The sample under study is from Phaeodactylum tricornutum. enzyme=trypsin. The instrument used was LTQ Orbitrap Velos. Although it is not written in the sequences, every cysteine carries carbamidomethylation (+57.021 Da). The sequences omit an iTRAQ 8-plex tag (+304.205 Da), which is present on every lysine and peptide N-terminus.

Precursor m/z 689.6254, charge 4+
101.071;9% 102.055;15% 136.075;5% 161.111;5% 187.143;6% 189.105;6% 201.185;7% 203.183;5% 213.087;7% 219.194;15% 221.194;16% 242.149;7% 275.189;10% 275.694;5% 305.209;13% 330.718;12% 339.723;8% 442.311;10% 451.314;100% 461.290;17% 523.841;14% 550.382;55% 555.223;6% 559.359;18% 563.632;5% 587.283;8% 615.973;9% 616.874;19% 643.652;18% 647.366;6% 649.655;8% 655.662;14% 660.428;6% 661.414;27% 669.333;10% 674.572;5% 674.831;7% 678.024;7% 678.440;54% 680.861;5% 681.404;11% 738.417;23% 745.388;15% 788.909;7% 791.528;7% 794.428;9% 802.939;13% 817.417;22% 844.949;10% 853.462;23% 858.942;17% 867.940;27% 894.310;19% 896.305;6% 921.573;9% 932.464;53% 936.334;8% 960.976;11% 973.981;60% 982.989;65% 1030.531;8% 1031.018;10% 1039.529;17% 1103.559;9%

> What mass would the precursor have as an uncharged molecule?
2754.472 Da. Working: subtract the proton mass 1.00728 from the m/z, then multiply by 4.

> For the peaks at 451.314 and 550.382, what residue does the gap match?
Spacing 99.068 -> valine (V), residue mass 99.068.

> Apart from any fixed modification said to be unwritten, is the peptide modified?
No, there is none to report.

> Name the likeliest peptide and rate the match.
DGGLLVERETDSGTETIQVK, 99%

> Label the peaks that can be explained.
101.071: imm. Q, 102.055: imm. E, 242.149: internal IQ, 275.694: y2^2+, 305.209: intact tag, 339.723: y3^2+, 451.314: y1, 550.382: y2, 647.366: b4, 660.428: y3-H2O, 661.414: y3-NH3, 678.440: y3, 745.388: b11^2+, 788.909: b12^2+, 791.528: y4, 817.417: b13^2+, 858.942: b14-H2O^2+, 867.940: b14^2+, 932.464: b15^2+, 973.981: b16-H2O^2+, 982.989: b16^2+, 1030.531: b17-H2O^2+, 1031.018: b17-NH3^2+, 1039.529: b17^2+, 1103.559: b18^2+

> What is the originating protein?
Electron transfer flavoprotein alpha/beta-subunit N-terminal domain-containing protein (PTTT1_LOCUS5013, A0A8J9WZ71), residues 115 to 134.